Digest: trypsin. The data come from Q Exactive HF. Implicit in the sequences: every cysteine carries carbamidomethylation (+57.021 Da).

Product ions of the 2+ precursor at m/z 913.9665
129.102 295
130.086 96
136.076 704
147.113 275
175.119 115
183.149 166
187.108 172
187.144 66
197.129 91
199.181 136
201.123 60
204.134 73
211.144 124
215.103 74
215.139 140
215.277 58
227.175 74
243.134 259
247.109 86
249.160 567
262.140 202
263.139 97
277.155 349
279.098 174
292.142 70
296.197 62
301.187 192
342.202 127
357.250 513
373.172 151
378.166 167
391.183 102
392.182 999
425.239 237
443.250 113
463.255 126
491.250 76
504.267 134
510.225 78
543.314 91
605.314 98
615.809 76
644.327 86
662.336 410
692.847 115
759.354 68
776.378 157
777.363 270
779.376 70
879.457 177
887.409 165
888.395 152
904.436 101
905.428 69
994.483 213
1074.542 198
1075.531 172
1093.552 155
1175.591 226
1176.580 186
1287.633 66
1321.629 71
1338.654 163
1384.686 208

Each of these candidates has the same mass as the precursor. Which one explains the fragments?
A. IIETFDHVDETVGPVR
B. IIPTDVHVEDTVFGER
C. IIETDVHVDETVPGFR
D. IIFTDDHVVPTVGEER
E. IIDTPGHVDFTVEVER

(E)
b and y ions with a match: 3 for A, 4 for B, 2 for C, 2 for D and 12 for E.

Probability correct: 99%
Fragment annotation: 175.119 [y1]; 199.181 [a2]; 227.175 [b2]; 342.202 [b3]; 425.239 [b4-H2O]; 443.250 [b4]; 615.809 [y10 2+]; 644.327 [y11 2+]; 692.847 [y12 2+]; 879.457 [y7]; 994.483 [y8]; 1093.552 [y9]; 1287.633 [y11]; 1384.686 [y12]